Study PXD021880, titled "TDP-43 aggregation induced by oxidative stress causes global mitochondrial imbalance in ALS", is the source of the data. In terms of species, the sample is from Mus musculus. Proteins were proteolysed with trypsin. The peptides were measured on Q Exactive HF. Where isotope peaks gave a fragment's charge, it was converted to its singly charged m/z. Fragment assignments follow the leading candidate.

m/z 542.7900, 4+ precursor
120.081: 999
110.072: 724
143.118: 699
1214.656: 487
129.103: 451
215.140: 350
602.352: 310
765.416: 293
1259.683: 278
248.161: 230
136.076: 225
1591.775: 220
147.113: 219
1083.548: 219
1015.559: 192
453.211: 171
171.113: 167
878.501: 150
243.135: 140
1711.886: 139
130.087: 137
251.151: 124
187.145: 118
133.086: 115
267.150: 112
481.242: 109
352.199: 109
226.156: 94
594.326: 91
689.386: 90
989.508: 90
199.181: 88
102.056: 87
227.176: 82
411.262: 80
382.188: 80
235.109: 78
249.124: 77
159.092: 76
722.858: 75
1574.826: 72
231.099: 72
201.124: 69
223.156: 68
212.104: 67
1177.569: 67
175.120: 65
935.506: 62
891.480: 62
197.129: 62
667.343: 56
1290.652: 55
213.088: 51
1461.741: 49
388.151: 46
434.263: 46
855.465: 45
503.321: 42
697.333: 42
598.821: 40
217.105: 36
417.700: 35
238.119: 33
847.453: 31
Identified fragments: [(147.113, "y_1"), (248.161, "y_2"), (434.263, "y_4"), (602.352, "y_6"), (765.416, "y_7"), (878.501, "y_8"), (1015.559, "y_9"), (1259.683, "y_11"), (1461.741, "y_13"), (1574.826, "y_14"), (1711.886, "y_15"), (243.135, "b_2"), (594.326, "b_5"), (1290.652, "b_11"), (129.103, "y_1-H2O"), (130.087, "y_1-NH3"), (722.858, "y_13-NH3++"), (215.140, "a_2"), (201.124, "internal IS"), (213.088, "internal DP"), (223.156, "internal LH-CO"), (231.099, "internal ET"), (251.151, "internal LH"), (352.199, "internal TLH"), (382.188, "internal PFH"), (453.211, "internal HISD"), (481.242, "internal ETLH"), (102.056, "immonium E"), (110.072, "immonium H"), (120.081, "immonium F"), (136.076, "immonium Y")]
Likeliest peptide: LETLHISDPFHIYPASVTK 0.99
Precursor error: -0.2 ppm; Matched intensity: 63%; Bonds covered: 12 of 18; Species: Mus musculus; Order not fixed by the main ion series: L1-E2, T3-L4, S7-D8, P9-F10, P14-A15, S16-V17